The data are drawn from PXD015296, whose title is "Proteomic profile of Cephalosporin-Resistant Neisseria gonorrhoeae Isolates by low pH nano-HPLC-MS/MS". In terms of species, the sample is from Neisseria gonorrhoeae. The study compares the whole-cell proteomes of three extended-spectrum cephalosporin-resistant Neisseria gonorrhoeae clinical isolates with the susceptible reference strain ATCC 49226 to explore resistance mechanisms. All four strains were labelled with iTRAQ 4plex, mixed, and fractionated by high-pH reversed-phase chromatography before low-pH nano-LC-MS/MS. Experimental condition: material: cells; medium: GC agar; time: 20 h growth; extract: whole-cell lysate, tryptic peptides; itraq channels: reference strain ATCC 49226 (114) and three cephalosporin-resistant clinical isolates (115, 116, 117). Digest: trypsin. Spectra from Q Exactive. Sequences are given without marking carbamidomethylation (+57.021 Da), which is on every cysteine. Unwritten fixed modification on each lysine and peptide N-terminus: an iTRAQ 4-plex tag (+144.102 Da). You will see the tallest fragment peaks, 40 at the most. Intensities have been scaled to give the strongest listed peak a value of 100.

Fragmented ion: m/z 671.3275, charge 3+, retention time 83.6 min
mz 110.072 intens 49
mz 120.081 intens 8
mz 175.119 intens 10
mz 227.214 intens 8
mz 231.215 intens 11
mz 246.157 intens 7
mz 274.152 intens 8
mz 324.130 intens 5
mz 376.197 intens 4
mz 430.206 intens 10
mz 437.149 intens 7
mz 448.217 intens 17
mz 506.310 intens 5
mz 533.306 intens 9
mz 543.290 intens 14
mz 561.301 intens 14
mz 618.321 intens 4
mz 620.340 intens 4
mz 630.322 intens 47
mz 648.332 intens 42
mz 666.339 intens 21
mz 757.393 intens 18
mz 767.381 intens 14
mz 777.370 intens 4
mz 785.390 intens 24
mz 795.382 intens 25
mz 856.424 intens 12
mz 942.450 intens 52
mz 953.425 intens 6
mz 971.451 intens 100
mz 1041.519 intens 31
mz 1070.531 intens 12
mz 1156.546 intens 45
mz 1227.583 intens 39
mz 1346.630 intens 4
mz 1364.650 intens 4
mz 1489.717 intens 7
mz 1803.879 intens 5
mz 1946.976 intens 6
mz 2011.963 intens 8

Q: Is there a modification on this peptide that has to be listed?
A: Negative.

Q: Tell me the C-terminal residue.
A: It is arginine (R).

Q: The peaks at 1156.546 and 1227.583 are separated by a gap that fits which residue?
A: Taking the difference yields 71.037, in agreement with alanine (A), residue mass 71.037.

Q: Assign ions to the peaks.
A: {"175.12": "y1 +R", "246.16": "y2 +A", "506.31": "y4 +LF", "666.34": "y5 +C", "795.38": "y6 +E", "942.45": "y7 +F", "1041.52": "y8 +V", "1156.55": "y9 +D", "1227.58": "y10 +A", "1364.65": "y11 +H", "274.15": "b1 +E", "448.22": "b3 +SS", "561.30": "b4 +L", "648.33": "b5 +S", "785.39": "b6 +H", "856.42": "b7 +A", "971.45": "b8 +D", "1070.53": "b9 +V", "1346.63": "b11 +FE", "376.20": "y3-NH3", "777.37": "y6-H2O", "430.21": "b3-H2O", "543.29": "b4-H2O", "630.32": "b5-H2O", "767.38": "b6-H2O", "533.31": "a4", "620.34": "a5", "757.39": "a6", "2011.96": "precursor", "324.13": "internal-HAD", "437.15": "internal-FEC", "110.07": "H immonium", "120.08": "F immonium"}

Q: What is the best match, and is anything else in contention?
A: ESSLSHADVFECLFAR
Match confidence: secure
Not ruled out: none in contention

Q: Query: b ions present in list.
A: b1, b3, b4, b5, b6, b7, b8, b9 and b11.

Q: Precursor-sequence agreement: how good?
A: The m/z calculates to 671.3270, so the error is +0.8 ppm.

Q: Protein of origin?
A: Nitrogen regulatory protein (ptsN, A0A1D3E547), residues 36 to 51.